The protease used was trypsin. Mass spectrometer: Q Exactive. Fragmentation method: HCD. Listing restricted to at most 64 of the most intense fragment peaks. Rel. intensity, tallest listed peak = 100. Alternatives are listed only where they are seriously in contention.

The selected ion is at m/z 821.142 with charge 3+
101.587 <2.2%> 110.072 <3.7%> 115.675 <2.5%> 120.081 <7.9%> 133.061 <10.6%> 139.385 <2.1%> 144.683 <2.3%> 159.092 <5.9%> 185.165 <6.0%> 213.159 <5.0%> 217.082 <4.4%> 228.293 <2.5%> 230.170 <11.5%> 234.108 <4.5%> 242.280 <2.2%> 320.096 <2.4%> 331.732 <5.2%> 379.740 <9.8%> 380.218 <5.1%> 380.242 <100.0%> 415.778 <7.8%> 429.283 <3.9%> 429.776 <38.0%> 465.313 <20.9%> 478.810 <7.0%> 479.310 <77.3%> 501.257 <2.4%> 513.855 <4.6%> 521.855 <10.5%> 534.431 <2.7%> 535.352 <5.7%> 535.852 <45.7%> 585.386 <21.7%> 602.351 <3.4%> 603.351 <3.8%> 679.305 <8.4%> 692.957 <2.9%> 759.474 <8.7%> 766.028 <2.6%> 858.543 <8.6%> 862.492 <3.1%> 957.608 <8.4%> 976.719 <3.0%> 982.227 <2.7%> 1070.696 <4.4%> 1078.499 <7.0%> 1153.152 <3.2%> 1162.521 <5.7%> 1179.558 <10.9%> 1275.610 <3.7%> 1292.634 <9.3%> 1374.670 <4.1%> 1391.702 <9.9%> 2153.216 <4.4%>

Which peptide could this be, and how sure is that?
[+229.1629]-K[+229.1629]GDVVIVLTGWRPGSGFTN
Probability: 0.99

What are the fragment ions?
| m/z | ion |
|---|---|
| 120.08 | F immonium |
| 133.06 | y1 |
| 159.09 | W immonium |
| 185.17 | VI-CO internal |
| 213.16 | VI internal |
| 217.08 | y2-NH3 |
| 230.17 | tag ion |
| 234.11 | y2 |
| 380.24 | b3 2+ |
| 429.78 | b4 2+ |
| 479.31 | b5 2+ |
| 501.26 | TGWR internal |
| 535.85 | b6 2+ |
| 585.39 | b7 2+ |
| 679.31 | y7 |
| 759.47 | b3 |
| 858.54 | b4 |
| 957.61 | b5 |
| 1070.70 | b6 |
| 1078.50 | y10 |
| 1162.52 | y11-NH3 |
| 1179.56 | y11 |
| 1275.61 | y12-NH3 |
| 1292.63 | y12 |
| 1374.67 | y13-NH3 |
| 1391.70 | y13 |